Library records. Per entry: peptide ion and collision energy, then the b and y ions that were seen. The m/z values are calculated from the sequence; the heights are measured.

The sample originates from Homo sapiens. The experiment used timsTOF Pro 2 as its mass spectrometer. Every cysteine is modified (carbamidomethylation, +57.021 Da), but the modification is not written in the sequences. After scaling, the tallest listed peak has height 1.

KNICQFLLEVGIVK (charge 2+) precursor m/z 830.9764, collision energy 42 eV
'515.355' '1.000' y5,
'757.482' '0.820' y7,
'791.387' '0.660' b6,
'870.566' '0.570' y8,
'904.471' '0.400' b7,
'1017.555' '0.460' b8,
'1145.693' '0.110' y10,
'1146.598' '0.260' b9,
'1245.666' '0.460' b10,
'1302.688' '0.590' b11,
'1305.724' '0.680' y11

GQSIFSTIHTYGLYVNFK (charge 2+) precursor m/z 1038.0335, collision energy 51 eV
'294.181' '0.710' y2,
'408.224' '0.309' y3,
'507.293' '0.460' y4,
'620.304' '0.441' b6,
'670.356' '0.744' y5,
'721.352' '0.612' b7,
'783.440' '0.125' y6,
'834.436' '0.467' b8,
'840.461' '0.145' y7,
'971.495' '0.132' b9,
'1003.525' '0.434' y8,
'1104.572' '0.428' y9,
'1241.631' '1.000' y10,
'1542.795' '0.533' y13,
'1568.774' '0.441' b14,
'1667.843' '0.250' b15

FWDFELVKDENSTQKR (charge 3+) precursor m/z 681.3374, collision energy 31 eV
'334.155' '0.229' b2,
'449.182' '0.448' b3,
'596.250' '0.233' b4,
'602.818' '0.729' y10++,
'659.360' '0.281' y11++,
'723.881' '0.381' y12++,
'797.415' '0.352' y13++,
'854.929' '1.000' y14++,
'947.968' '0.333' y15++

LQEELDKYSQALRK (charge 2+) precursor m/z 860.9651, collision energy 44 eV
'500.235' '0.823' b4,
'613.319' '0.304' b5,
'728.346' '0.405' b6,
'865.489' '1.000' y7,
'993.584' '0.114' y8,
'1108.611' '0.291' y9,
'1221.695' '0.722' y10,
'1305.632' '0.570' b11,
'1479.780' '0.481' y12

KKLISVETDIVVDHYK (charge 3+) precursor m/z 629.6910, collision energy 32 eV
'310.176' '0.559' y2,
'370.281' '0.713' b3,
'447.235' '0.441' y3,
'483.365' '0.846' b4,
'507.795' '0.294' b9++,
'545.282' '0.279' y9++,
'562.262' '0.485' y4,
'564.337' '0.434' b10++,
'570.397' '1.000' b5,
'659.338' '0.177' y11++,
'661.330' '0.566' y5,
'669.466' '0.831' b6,
'759.396' '0.728' y13++,
'760.399' '0.831' y6,
'798.508' '0.478' b7,
'870.980' '0.912' b15++,
'873.483' '0.544' y7,
'879.985' '0.279' y15++,
'899.556' '0.265' b8,
'988.510' '0.596' y8,
'1014.583' '0.522' b9,
'1089.557' '0.794' y9,
'1127.667' '0.537' b10,
'1218.600' '0.338' y10,
'1226.735' '0.302' b11,
'1440.831' '0.221' b13

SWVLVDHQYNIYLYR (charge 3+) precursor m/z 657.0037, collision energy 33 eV
'274.119' '0.064' b2,
'373.187' '0.395' b3,
'614.330' '0.484' y4,
'692.836' '0.663' y10++,
'727.414' '0.401' y5,
'742.370' '0.720' y11++,
'798.912' '1.000' y12++,
'841.457' '0.707' y6,
'848.446' '0.694' y13++,
'1004.520' '0.369' y7,
'1132.579' '0.299' y8,
'1269.637' '0.369' y9,
'1384.664' '0.395' y10